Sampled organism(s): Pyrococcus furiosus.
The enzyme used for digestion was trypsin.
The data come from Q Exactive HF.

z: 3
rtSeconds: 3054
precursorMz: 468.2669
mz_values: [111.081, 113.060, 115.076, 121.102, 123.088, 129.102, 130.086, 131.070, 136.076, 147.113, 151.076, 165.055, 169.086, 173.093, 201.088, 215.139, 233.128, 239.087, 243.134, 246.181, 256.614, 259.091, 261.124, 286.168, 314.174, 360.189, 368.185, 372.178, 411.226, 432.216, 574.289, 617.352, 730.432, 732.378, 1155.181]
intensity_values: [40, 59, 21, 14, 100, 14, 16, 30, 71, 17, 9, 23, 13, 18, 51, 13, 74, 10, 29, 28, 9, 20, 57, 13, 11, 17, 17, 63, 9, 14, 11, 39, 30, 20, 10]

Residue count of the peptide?
12 amino acid residues.

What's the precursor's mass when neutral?
1401.779 Da. Working: subtract the proton mass 1.00728 from the m/z, then multiply by 3.

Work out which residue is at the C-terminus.
Lysine, i.e. K.

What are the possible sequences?
AELPYVLEEIVK (0.99)

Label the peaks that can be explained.
129.102 is y(1)-H2O, 130.086 is y(1)-NH3, 136.076 is immonium Y, 147.113 is y(1), 173.093 is a(2), 201.088 is b(2), 246.181 is y(2), 314.174 is b(3), 372.178 is LEE internal, 411.226 is b(4), 574.289 is b(5), 617.352 is y(5), 730.432 is y(6)

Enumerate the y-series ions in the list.
y1, y2, y5 and y6.

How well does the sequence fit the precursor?
Referenced to the computed m/z of 468.2658, the error is +2.4 ppm.